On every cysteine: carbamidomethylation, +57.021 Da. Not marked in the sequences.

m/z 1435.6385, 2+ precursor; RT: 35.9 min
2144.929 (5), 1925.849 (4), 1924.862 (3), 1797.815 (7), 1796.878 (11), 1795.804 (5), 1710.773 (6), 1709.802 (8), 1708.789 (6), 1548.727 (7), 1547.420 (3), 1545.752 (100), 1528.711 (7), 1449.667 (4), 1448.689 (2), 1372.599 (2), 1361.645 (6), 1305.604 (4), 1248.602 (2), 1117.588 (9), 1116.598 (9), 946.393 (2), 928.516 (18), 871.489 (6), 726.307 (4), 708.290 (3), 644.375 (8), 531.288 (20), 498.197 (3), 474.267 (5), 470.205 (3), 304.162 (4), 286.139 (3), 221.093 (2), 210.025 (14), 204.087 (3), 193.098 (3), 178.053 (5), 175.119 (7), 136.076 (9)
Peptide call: DLGYGGYGYESYPSGGMGMGGGLLGGIER
Confidence: 0.99
Modifications: none
Chemical formula: C125H184N32O42S2
Calculated monoisotopic mass: 2869.2687 Da
Intensity explained: 72%
From protein: Hsp20/alpha crystallin superfamily protein (ACA1_209250, L8GZP5)
Protein positions: 169-197
Residues the ladder does not order: D1-G3, Y4-Y7, G8-Y9, E10-S11, G15-M17, G18-M19, G21-L23, G26-I27
Identified fragments: 136.076 (imm Y), 175.119 (y1), 193.098 (internal GY-CO), 221.093 (internal GY), 286.139 (b3), 304.162 (y2), 474.267 (y4), 531.288 (y5), 644.375 (y6), 708.290 (b7-H2O), 726.307 (b7), 871.489 (y9), 928.516 (y10), 946.393 (b9), 1116.598 (y12), 1361.645 (y15), 1448.689 (y16), 1528.711 (y17-NH3), 1545.752 (y17), 1708.789 (y18), 1709.802 (y18 M+1), 1924.862 (y20), 1925.849 (y20 M+1)

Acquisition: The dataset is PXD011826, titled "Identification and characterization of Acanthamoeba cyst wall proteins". The material is from Acanthamoeba castellanii str. Neff. Experimental condition: strain: Neff; material: purified mature cyst walls. Cleaved with trypsin.